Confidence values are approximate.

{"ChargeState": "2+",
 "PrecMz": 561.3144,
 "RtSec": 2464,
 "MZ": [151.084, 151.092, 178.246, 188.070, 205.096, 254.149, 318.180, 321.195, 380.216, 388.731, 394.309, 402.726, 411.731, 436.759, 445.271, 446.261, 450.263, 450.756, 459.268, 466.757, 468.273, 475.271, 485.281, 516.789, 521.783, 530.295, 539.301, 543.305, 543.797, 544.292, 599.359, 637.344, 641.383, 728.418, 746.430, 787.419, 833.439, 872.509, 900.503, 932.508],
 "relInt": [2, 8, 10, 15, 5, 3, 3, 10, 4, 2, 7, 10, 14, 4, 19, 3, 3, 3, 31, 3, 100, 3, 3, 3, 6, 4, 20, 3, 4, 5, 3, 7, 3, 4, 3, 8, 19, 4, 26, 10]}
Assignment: ATVGRRYLW
Probability: 99%
Matched intensity: 38%
Bonds covered: 5 of 8
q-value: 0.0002
From protein: Lamina-associated polypeptide 2, isoform alpha (TMPO, P42166)
Residues: 646-654
Protein's organism: Homo sapiens
Precursor neutral mass: 1120.614 Da
Order taken from the database: A1-T2, V3-R5
Peaks accounted for: y1 205.10, b3-H2O 254.15, y2 318.18, b6++ 321.20, b7++ 402.73, b8-H2O++ 450.26, b8-NH3++ 450.76, b8++ 459.27, y7-NH3++ 466.76, y7++ 475.27, b5 485.28, y8-H2O++ 516.79, y4 637.34, b6 641.38, b7-NH3 787.42, y6-NH3 833.44, b8-NH3 900.50, y7-NH3 932.51

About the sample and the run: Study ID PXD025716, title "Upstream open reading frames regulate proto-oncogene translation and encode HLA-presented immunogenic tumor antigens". The sample originates from Homo sapiens. Experimental condition: material: CD34-enriched hematopoietic progenitor cells from mobilized blood; clinical group: benign (no hematological malignancy); extract: HLA class I peptides (W6/32 immunoaffinity); method: nano-LC-MS/MS, Orbitrap Fusion Lumos, CID, positive. The peptides under study were measured in the absence of a protease digestion step. The technique used to fragment the peptides was CID.